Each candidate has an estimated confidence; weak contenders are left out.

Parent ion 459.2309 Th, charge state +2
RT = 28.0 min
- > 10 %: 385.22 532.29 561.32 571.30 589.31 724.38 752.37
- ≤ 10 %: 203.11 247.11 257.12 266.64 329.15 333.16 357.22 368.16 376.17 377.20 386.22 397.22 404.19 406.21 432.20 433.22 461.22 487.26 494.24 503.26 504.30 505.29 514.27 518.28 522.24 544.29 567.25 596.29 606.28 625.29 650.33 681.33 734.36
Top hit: KGAGAFGYF - 0.98
Mods: none
Elemental formula: C45H60N10O11
Calculated monoisotopic mass: 916.4443 Da
Explained intensity: 77%
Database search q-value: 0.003
Observed mass: 916.447 Da
Order not fixed by the main ion series: K1-A5
Peak identities: y2 329.15; b5 385.22; b6 532.29; b6++ 266.64; b7 589.31; b8 752.37; y3-H2O 368.16; b6-H2O 514.27; b7-H2O 571.30; b8-H2O 734.36; a5 357.22; a6 504.30; a7 561.32; a8 724.38; GAGA internal 257.12; GAFG internal 333.16

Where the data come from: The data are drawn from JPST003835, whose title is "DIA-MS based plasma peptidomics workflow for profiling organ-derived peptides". The sample under study is from Mus musculus. Sample details: material: plasma; extract: endogenous peptide extract. No protease was used to prepare these peptides. Mass spectrometer: timsTOF HT.